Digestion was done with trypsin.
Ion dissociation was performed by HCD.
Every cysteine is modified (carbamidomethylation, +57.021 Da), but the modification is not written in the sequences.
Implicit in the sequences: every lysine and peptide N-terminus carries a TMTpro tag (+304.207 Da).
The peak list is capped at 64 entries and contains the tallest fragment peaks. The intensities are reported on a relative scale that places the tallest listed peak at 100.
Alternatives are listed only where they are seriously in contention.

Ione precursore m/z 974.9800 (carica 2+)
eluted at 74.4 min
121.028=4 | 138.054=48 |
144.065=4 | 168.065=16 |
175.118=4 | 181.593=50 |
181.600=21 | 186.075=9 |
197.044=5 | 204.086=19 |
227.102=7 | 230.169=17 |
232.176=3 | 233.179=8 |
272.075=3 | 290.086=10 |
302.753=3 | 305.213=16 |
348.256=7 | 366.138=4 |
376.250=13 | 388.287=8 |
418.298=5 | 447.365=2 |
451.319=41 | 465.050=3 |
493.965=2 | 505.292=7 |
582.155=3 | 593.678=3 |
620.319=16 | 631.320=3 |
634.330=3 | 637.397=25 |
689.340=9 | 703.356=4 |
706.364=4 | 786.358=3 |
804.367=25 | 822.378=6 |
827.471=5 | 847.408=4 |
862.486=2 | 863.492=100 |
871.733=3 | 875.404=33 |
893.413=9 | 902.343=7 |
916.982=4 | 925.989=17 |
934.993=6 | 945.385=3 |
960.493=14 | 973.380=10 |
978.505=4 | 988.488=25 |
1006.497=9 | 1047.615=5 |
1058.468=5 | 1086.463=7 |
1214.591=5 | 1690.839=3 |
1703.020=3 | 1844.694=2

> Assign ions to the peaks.
y1 +K 451.319, y2 +W 637.397, y4 +PE 863.492, y6 +AI 1047.615, b1 +A 376.250, b2 +E 505.292, b3 +D 620.319, b5 +S[+79.9663]D 902.343, b6 +A 973.380, b7 +I 1086.463, b4-H3PO4 689.340, b5-H3PO4 804.367, b6-H3PO4 875.404, b7-H3PO4 988.488, b9-H3PO4 1214.591, a1 348.256, a6 945.385, a7 1058.468, prec-H3PO4²⁺ 925.989, PE internal 227.102, intact tag 305.213

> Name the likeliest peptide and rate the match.
1. AEDS[+79.9663]DAIPEWK, 99%

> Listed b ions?
b1, b2, b3, b5, b6 and b7.

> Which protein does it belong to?
Ankyrin-1 (Ank1, Q02357), residues 1586 to 1596.